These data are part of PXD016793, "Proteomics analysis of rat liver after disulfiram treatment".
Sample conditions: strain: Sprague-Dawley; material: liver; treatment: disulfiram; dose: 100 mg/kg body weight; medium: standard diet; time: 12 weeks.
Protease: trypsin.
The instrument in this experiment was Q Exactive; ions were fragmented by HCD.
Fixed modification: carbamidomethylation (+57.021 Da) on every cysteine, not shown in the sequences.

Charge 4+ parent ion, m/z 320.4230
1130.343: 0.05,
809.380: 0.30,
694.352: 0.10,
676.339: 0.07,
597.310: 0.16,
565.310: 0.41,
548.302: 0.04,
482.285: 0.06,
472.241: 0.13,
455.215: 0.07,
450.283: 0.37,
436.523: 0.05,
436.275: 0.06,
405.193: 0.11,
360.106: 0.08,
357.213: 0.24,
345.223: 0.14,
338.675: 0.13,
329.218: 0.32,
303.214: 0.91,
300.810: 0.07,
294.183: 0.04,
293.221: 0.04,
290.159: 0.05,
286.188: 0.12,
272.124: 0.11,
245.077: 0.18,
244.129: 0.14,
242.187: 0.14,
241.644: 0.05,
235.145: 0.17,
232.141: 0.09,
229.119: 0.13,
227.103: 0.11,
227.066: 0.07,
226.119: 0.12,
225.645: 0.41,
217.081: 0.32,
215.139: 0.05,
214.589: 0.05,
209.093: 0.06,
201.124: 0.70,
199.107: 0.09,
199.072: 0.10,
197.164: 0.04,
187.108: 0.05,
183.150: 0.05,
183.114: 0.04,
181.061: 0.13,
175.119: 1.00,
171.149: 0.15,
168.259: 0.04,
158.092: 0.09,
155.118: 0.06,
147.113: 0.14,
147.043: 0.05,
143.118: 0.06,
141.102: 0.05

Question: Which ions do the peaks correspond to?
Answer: {"y1 +R": 175.119, "y2 +K": 303.214, "y3 +F": 450.283, "y3++": 225.645, "y4 +D": 565.310, "y5 +E": 694.352, "y6 +D": 809.380, "y6++": 405.193, "b2 +LK": 242.187, "b3 +D": 357.213, "y1-NH3": 158.092, "y2-NH3": 286.188, "y5-H2O": 676.339, "y5-H2O++": 338.675, "a3": 329.218, "int(DI-CO)": 201.124, "int(DE-CO)": 217.081, "int(DE-H2O)": 227.066, "int(DI)": 229.119, "int(KD)": 244.129, "int(DE)": 245.077, "int(DED)": 360.106, "int(KDID)": 472.241}

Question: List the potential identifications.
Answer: LKDIDEDFKR
ID confidence: confident, 99%

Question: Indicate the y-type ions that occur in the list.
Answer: y1, y2, y3, y4, y5 and y6.

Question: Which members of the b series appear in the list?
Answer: b2 and b3.

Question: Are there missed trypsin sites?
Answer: Missed cleavages: 2; C-terminal to K2 and K9.

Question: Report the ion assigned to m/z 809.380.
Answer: The ion observed at m/z 809.380 is y6. It represents the last 6 residues (DEDFKR), charge 1+.